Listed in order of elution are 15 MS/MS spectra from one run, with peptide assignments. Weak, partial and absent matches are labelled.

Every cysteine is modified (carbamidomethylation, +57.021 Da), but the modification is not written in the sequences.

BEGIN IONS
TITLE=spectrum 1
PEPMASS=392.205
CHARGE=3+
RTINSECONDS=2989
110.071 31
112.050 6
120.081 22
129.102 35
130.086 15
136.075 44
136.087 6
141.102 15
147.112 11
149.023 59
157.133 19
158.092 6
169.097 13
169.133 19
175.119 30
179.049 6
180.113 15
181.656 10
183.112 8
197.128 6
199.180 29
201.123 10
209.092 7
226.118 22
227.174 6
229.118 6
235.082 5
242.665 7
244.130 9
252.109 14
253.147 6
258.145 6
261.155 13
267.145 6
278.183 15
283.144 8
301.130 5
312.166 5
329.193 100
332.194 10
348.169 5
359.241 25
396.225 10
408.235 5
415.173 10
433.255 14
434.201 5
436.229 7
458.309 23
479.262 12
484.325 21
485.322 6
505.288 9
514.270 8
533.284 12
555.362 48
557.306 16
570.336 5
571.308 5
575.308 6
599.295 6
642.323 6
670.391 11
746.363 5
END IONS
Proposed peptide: PAINHYFANK
Estimated confidence: 99%
Other candidates: n/a
Molecular formula: C55H79N15O14 | Calculated monoisotopic mass: 1173.5931 Da | Cleavages seen: 7 of 9 | Observed mass: 1173.593 Da
Ion assignments: 110.071 -> imm H, 120.081 -> imm F, 129.102 -> y1-H2O, 130.086 -> y1-NH3, 136.075 -> imm Y, 141.102 -> a2, 147.112 -> y1, 169.097 -> b2, 244.130 -> y2-NH3, 261.155 -> y2, 267.145 -> b5(2+), 332.194 -> y3, 396.225 -> b4, 415.173 -> internal NHY, 436.229 -> internal AINH, 479.262 -> y4, 505.288 -> a5, 533.284 -> b5, 642.323 -> y5

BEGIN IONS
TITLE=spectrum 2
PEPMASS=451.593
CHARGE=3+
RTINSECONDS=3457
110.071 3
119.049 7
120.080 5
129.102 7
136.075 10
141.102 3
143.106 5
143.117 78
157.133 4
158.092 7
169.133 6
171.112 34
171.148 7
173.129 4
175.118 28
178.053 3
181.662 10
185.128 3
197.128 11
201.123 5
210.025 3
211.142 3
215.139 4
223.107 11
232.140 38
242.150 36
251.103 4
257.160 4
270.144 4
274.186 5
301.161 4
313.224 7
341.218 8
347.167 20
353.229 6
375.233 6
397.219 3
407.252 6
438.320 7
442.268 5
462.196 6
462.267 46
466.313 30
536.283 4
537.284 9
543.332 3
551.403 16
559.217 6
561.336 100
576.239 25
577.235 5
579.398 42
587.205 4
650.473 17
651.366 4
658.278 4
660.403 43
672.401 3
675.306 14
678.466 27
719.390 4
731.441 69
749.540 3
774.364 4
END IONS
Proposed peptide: RPVIIVVNDN(+0.98)GR
Estimated confidence: 99%
Other candidates: n/a
Molecular formula: C58H101N19O18 | Calculated monoisotopic mass: 1351.7572 Da | Cleavages seen: 9 of 11 | Observed mass: 1351.757 Da
Ion assignments: 158.092 -> y1-NH3, 175.118 -> y1, 232.140 -> y2, 347.167 -> y3, 353.229 -> b3, 438.320 -> a4, 462.196 -> y4, 466.313 -> b4, 551.403 -> a5, 576.239 -> y5, 579.398 -> b5, 650.473 -> a6, 658.278 -> y6-NH3, 675.306 -> y6, 678.466 -> b6

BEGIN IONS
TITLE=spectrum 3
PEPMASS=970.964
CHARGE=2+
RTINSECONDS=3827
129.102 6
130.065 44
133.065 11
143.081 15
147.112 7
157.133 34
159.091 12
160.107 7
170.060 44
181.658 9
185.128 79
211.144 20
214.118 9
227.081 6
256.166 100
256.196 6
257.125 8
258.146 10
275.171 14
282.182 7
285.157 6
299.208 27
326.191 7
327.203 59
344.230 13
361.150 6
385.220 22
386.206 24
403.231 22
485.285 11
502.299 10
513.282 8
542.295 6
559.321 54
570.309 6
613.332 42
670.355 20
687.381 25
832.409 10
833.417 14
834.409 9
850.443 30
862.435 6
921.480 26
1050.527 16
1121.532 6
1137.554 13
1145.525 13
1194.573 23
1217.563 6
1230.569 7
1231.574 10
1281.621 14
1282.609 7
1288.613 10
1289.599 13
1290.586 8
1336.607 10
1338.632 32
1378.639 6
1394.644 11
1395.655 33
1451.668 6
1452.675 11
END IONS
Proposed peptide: GTSYRSAIFYFDEQQK picked at isotope +1
Estimated confidence: 65%
Other candidates: n/a
Observed mass: 1939.913 Da (M+1 peak)
Ion assignments: 129.102 -> y1-H2O, 147.112 -> y1, 258.146 -> y2-NH3, 275.171 -> y2, 385.220 -> y3-H2O, 386.206 -> y3-NH3, 403.231 -> y3, 1217.563 -> y9, 1288.613 -> y10

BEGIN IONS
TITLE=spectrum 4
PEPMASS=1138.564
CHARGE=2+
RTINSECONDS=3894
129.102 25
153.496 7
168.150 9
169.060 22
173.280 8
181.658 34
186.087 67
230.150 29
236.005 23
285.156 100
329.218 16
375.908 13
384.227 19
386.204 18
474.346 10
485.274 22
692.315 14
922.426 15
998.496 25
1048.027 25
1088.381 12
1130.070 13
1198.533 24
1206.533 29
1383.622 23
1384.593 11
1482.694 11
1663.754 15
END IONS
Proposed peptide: GQVVTKPGTTTPHTEFEGQVY
Estimated confidence: 90%
Other candidates: n/a
Molecular formula: C101H154N26O34 | Calculated monoisotopic mass: 2275.1121 Da | Cleavages seen: 8 of 20 | Observed mass: 2275.113 Da
Ion assignments: 169.060 -> b2-NH3, 186.087 -> b2, 230.150 -> internal TK, 285.156 -> b3, 329.218 -> internal VTK, 384.227 -> b4, 485.274 -> b5, 998.496 -> b19(2+), 1048.027 -> b20(2+), 1130.070 -> parent-NH3(2+), 1206.533 -> y10, 1663.754 -> y15

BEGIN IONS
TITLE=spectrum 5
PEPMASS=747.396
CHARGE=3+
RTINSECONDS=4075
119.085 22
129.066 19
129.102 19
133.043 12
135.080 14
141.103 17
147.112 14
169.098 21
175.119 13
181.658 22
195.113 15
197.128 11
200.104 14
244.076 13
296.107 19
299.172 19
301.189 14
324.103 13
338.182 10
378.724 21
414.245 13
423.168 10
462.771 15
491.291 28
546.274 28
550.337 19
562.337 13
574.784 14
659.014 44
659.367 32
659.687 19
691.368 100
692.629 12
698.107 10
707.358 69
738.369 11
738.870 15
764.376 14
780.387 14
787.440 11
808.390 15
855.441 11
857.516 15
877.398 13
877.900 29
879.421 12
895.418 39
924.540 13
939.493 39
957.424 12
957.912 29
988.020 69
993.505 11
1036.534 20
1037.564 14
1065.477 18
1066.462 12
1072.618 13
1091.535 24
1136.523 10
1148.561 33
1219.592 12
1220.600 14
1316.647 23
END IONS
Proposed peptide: PAPPPAKPAPPAGPVDDDVIYR
Estimated confidence: 99%
Other candidates: n/a
Molecular formula: C103H158N26O30 | Calculated monoisotopic mass: 2239.1637 Da | Cleavages seen: 15 of 21 | Observed mass: 2239.166 Da
Ion assignments: 129.066 -> internal AG, 141.103 -> a2, 169.098 -> b2, 175.119 -> y1, 195.113 -> internal PP, 197.128 -> internal PV, 338.182 -> y2, 378.724 -> b8(2+), 414.245 -> b9(2+), 462.771 -> b10(2+), 546.274 -> y9(2+), 550.337 -> y4, 562.337 -> internal PPAKPA, 574.784 -> y10(2+), 659.014 -> y19(3+), 691.368 -> y20(3+), 707.358 -> y13(2+), 780.387 -> y6, 855.441 -> y16(2+), 877.398 -> y7-H2O, 895.418 -> y7, 924.540 -> b10, 939.493 -> y18(2+), 988.020 -> y19(2+), 1036.534 -> y20(2+), 1091.535 -> y9, 1148.561 -> y10, 1219.592 -> y11, 1220.600 -> y11 iso1, 1316.647 -> y12

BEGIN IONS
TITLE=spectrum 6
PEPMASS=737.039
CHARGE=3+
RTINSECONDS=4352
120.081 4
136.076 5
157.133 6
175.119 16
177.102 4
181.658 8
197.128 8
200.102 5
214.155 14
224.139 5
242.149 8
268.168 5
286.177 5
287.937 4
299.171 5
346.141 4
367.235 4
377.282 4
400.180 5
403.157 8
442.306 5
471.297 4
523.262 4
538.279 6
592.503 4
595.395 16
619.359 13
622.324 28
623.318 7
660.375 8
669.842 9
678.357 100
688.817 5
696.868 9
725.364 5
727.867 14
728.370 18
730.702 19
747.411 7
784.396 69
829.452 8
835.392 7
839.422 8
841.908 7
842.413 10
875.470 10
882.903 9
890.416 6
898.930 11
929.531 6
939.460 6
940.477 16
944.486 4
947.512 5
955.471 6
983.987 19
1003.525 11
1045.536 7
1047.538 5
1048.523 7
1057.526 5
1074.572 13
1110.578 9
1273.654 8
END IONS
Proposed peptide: QLGLNDPDPALNNADTIRDR picked at isotope +1
Estimated confidence: 90%
Other candidates: n/a
Molecular formula: C91H150N30O34 | Calculated monoisotopic mass: 2207.0931 Da | Cleavages seen: 8 of 19 | Observed mass: 2208.095 Da (M+1 peak)
Ion assignments: 175.119 -> y1, 214.155 -> a2, 224.139 -> b2-H2O, 242.149 -> b2, 299.171 -> b3, 400.180 -> internal GLND, 623.318 -> b6-H2O, 660.375 -> y5, 669.842 -> y12-NH3(2+), 678.357 -> y12(2+), 730.702 -> parent-H2O(3+), 784.396 -> y14(2+), 835.392 -> b8-H2O, 841.908 -> y15(2+), 842.413 -> y15(2+) iso1, 890.416 -> y16-NH3(2+), 898.930 -> y16(2+), 955.471 -> y17(2+), 983.987 -> y18(2+)

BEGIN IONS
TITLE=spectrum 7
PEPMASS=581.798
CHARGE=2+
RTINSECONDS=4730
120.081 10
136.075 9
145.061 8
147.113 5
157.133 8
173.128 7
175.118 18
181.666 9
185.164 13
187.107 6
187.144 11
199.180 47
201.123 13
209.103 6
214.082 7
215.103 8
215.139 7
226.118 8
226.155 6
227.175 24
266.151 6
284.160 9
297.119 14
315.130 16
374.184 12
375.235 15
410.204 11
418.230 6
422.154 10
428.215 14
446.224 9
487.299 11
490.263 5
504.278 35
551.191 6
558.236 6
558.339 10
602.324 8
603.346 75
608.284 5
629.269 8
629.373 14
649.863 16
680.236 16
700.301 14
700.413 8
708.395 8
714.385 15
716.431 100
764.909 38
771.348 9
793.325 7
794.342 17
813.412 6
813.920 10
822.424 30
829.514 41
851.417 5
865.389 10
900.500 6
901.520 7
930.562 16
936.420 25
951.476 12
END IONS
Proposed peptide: LLAAGEAYHAF
Estimated confidence: 80%
Other candidates: n/a
Observed mass: 1161.581 Da
Ion assignments: 120.081 -> imm F, 136.075 -> imm Y, 199.180 -> a2, 227.175 -> b2, 374.184 -> y3, 608.284 -> y5, 794.342 -> y7, 865.389 -> y8, 936.420 -> y9

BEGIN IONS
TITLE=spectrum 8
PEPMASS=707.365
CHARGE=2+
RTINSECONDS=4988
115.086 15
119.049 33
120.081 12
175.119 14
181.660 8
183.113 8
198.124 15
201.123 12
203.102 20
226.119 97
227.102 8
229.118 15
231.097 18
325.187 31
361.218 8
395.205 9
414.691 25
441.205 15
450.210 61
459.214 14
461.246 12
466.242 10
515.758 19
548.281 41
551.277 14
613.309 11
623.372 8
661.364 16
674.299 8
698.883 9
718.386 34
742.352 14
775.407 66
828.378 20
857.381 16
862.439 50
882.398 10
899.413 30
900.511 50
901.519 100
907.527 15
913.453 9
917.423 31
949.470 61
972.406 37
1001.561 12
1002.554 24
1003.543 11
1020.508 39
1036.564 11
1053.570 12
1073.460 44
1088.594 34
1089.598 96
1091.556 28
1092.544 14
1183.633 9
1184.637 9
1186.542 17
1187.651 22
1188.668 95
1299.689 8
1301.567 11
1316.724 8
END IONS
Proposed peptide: TEFEGQVYILSK
Estimated confidence: 40%
Other candidates: n/a
Observed mass: 1412.715 Da
Ion assignments: 120.081 -> imm F, 203.102 -> a2, 231.097 -> b2, 623.372 -> y5, 907.527 -> y8, 1036.564 -> y9, 1183.633 -> y10, 1184.637 -> y10 iso1

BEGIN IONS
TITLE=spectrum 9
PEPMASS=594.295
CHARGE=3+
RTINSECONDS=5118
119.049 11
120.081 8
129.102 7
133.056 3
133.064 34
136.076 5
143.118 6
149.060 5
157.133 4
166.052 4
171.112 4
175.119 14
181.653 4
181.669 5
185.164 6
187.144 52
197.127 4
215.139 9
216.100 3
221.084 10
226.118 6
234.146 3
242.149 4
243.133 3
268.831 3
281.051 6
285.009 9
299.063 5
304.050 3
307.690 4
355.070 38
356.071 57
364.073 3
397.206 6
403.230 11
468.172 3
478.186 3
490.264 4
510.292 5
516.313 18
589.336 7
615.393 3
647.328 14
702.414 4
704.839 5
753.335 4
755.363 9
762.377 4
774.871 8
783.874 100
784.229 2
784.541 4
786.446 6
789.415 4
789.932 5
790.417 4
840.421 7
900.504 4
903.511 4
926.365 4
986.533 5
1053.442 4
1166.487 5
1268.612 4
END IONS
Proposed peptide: TLGTDAVDEAGNVIVER and a sodium ion in place of a proton (+21.982 Da), position not fixed by the fragments
Estimated confidence: 90%
Other candidates: n/a
Observed mass: 1779.863 Da
Ion assignments: 143.118 -> internal LG-CO, 171.112 -> internal LG, 175.119 -> y1, 187.144 -> a2, 197.127 -> b2-H2O, 215.139 -> b2, 403.230 -> y3, 516.313 -> y4, 615.393 -> y5, 647.328 -> y12(2+), 704.839 -> y13(2+), 755.363 -> y14(2+), 774.871 -> y15-H2O(2+), 783.874 -> y15(2+), 786.446 -> y7, 840.421 -> y16(2+), 986.533 -> y9, 1166.487 -> b12

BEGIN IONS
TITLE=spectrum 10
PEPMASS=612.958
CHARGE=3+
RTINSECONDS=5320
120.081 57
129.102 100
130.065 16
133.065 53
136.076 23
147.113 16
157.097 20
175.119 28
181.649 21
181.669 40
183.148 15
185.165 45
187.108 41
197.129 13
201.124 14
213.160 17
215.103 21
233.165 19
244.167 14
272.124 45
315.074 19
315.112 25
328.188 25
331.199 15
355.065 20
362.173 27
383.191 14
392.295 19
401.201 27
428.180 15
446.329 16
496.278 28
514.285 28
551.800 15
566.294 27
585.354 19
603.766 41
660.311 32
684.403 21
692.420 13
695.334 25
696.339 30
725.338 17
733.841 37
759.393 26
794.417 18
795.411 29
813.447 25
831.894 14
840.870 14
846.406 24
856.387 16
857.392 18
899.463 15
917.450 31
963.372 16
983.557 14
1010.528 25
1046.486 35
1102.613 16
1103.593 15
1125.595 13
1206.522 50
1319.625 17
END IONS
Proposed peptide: GVDVFLCEASW(+3.99)THSPK
Estimated confidence: 85%
Other candidates: n/a
Molecular formula: C81H121N21O26S | Calculated monoisotopic mass: 1835.8512 Da | Cleavages seen: 12 of 15 | Observed mass: 1835.852 Da
Ion assignments: 120.081 -> imm F, 129.102 -> a2, 147.113 -> y1, 157.097 -> b2, 244.167 -> y2, 272.124 -> b3, 331.199 -> y3, 362.173 -> internal DVF, 603.766 -> y10(2+), 660.311 -> y11(2+), 725.338 -> y12-NH3(2+), 733.841 -> y12(2+), 759.393 -> y6, 831.894 -> y14-H2O(2+), 846.406 -> y7, 917.450 -> y8, 1046.486 -> y9, 1206.522 -> y10, 1319.625 -> y11

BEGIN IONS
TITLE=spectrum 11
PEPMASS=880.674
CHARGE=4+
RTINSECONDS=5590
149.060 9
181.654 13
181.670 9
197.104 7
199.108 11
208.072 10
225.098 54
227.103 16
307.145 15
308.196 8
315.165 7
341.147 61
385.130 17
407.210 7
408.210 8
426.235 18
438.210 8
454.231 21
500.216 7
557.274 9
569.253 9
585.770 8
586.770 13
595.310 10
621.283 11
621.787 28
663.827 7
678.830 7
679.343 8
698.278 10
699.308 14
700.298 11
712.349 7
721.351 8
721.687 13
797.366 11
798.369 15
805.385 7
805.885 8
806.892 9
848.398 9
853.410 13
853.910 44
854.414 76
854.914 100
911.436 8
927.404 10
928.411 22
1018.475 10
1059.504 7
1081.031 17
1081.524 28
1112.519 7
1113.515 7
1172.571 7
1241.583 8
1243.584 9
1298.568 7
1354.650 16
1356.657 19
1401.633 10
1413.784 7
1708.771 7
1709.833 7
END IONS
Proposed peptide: no peptide assigned
Observed mass: 3518.667 Da

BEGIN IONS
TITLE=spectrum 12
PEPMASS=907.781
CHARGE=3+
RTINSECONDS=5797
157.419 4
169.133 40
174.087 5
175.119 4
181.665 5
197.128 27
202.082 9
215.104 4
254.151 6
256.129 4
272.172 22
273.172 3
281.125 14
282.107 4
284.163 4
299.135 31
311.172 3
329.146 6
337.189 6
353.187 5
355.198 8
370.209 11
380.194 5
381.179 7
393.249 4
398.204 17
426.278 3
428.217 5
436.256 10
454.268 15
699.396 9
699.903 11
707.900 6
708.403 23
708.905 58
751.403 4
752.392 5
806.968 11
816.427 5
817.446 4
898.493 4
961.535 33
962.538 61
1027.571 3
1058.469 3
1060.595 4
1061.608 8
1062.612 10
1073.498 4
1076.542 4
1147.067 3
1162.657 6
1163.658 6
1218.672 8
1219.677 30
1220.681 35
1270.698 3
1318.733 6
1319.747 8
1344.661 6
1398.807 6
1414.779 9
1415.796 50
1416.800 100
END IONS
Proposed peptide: DVNVVDAASFSSAIPGVLHHETSDPR picked at isotope +1
Estimated confidence: 35%
Other candidates: n/a
Observed mass: 2720.321 Da (M+1 peak)
Ion assignments: 175.119 -> y1, 215.104 -> b2, 272.172 -> y2, 329.146 -> b3, 428.217 -> b4, 1073.498 -> y9-H2O, 1147.067 -> y22(2+), 1344.661 -> y12

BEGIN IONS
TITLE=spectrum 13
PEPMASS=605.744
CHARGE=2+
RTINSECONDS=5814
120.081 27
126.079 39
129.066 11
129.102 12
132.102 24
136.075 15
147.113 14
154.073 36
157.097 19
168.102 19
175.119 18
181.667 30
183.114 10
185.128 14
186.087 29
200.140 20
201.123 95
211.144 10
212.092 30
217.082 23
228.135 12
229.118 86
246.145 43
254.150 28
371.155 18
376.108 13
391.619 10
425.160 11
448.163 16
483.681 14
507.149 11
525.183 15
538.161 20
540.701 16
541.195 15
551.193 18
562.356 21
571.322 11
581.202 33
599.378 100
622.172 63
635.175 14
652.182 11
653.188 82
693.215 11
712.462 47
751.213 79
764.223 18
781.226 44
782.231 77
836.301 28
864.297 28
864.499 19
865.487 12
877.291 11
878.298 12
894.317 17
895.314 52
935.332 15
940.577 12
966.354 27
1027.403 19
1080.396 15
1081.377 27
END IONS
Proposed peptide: SPADLDELANL with an iron(III) ion in place of three protons (+52.911 Da) (unlocalised)
Estimated confidence: 90%
Other candidates: n/a
Observed mass: 1209.473 Da
Ion assignments: 132.102 -> y1, 157.097 -> a2, 228.135 -> a3, 229.118 -> y2-NH3, 246.145 -> y2, 371.155 -> b4, 652.182 -> b6, 781.226 -> b7, 894.317 -> b8

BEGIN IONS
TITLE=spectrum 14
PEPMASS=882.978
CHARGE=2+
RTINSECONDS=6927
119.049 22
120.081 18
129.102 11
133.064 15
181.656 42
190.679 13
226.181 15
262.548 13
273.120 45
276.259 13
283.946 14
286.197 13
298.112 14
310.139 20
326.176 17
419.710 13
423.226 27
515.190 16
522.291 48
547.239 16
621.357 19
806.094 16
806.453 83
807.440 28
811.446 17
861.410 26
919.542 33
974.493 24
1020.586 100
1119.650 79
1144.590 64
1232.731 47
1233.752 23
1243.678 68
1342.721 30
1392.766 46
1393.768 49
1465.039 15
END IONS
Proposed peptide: PPDLVVGLLGSADENLR
Estimated confidence: 90%
Other candidates: n/a
Molecular formula: C77H129N21O26 | Calculated monoisotopic mass: 1763.9418 Da | Cleavages seen: 7 of 16 | Observed mass: 1763.941 Da
Ion assignments: 310.139 -> b3, 423.226 -> b4, 522.291 -> b5, 621.357 -> b6, 861.410 -> y8, 974.493 -> y9, 1119.650 -> b12, 1144.590 -> y11, 1243.678 -> y12, 1342.721 -> y13
Another precursor seems to contribute: TGNVCLVTLGLNLFSR (2+), giving 273.120 -> b3, 806.453 -> y7, 919.542 -> y8, 1020.586 -> y9, 1232.731 -> y11, 1392.766 -> y12

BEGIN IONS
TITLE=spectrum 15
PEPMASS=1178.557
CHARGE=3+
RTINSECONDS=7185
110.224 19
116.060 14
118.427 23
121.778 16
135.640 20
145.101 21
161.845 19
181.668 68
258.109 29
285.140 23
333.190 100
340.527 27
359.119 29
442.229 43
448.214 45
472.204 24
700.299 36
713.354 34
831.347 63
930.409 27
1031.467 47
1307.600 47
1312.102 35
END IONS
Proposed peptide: AAIDAGDVVVAEESGVIEEVSADYITVMHDN(+0.98)GTR
Estimated confidence: 90%
Other candidates: n/a
Molecular formula: C149H237N39O58S | Calculated monoisotopic mass: 3532.6515 Da | Cleavages seen: 10 of 33 | Observed mass: 3532.649 Da
Ion assignments: 333.190 -> y3, 359.119 -> internal DAGD, 442.229 -> b5, 448.214 -> y4, 700.299 -> y6, 713.354 -> b8, 831.347 -> y7, 930.409 -> y8, 1031.467 -> y9, 1307.600 -> y11, 1312.102 -> y24(2+)

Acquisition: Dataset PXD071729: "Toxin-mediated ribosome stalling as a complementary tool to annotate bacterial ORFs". Sampled organism(s): Mycobacterium tuberculosis H37Rv. Digested with trypsin. Measured on Orbitrap Eclipse.